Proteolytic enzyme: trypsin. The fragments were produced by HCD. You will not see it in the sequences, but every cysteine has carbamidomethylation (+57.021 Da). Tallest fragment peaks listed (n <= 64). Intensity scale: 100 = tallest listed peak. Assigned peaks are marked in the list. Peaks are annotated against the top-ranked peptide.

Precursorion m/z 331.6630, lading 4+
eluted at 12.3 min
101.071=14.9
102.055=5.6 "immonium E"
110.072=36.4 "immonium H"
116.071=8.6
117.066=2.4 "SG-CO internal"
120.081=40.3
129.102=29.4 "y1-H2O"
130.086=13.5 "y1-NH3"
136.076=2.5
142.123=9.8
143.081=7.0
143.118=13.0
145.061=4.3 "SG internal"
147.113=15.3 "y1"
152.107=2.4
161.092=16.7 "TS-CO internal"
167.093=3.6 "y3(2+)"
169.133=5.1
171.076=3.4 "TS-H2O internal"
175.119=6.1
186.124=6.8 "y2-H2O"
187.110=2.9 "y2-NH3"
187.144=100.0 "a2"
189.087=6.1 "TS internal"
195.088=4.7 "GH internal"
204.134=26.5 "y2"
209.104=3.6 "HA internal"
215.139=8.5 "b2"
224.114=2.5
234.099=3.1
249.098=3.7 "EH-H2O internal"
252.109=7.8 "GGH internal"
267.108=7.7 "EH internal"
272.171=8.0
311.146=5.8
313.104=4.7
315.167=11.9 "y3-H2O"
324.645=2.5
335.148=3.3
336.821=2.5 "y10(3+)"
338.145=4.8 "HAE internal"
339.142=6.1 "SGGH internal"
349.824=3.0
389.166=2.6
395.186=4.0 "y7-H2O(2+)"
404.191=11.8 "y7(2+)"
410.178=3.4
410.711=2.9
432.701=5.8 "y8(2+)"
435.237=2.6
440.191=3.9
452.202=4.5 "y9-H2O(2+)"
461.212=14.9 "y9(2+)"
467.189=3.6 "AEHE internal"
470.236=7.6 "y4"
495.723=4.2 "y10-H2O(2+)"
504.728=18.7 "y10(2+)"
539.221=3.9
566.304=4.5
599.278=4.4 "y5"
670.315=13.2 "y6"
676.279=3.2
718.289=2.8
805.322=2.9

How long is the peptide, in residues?
Number of residues: 13.

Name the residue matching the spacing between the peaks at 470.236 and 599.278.
Gap of 129.042 observed, consistent with residue mass 129.043 for glutamate (E).

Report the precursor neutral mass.
1322.623 Da; that is (m/z − 1.00728) times 4.

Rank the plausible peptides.
TLTSGGHAEHEGK (prob. 99%)

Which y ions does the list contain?
y1, y2, y3, y4, y5, y6, y7, y8, y9 and y10.

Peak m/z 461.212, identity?
The ion y9(2+) gives the peak at m/z 461.212; it corresponds to the last 9 residues (GGHAEHEGK), charge 2+.

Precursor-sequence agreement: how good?
The error is +1.1 ppm, given a calculated m/z of 331.6626.

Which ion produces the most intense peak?
The peak at m/z 187.144 is a2: the first 2 residues (TL), charge 1+, minus CO.